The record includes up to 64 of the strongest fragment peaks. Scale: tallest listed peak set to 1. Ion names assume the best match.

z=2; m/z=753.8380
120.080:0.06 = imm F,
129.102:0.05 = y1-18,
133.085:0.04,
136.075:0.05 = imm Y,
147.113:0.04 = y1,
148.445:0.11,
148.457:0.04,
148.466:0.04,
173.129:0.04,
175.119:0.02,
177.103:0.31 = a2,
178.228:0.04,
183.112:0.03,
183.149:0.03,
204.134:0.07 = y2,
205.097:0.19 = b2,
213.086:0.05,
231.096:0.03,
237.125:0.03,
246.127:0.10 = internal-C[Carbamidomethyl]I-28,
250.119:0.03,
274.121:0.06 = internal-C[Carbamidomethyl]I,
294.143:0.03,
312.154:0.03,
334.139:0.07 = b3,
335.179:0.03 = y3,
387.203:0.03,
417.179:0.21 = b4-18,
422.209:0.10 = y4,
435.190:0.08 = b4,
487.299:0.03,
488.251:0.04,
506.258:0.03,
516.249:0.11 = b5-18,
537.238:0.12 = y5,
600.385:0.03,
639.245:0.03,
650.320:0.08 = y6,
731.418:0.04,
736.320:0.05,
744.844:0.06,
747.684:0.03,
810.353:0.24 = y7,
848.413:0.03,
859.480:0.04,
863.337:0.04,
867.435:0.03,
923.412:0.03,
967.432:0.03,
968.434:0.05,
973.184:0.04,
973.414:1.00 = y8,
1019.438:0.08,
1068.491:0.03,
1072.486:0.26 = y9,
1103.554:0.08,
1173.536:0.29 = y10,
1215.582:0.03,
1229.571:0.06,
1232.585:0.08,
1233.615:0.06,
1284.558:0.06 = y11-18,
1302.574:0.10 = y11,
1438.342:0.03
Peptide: GFETVYC[Carbamidomethyl]IDSMGK 99%
Calculated monoisotopic mass: 1505.6531 Da
Precursor mass error: +5.6 ppm
Matched intensity: 69%
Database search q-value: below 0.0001
Observed mass: 1505.661 Da

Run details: The sample was digested using trypsin. Acquired on Orbitrap Fusion Lumos with HCD.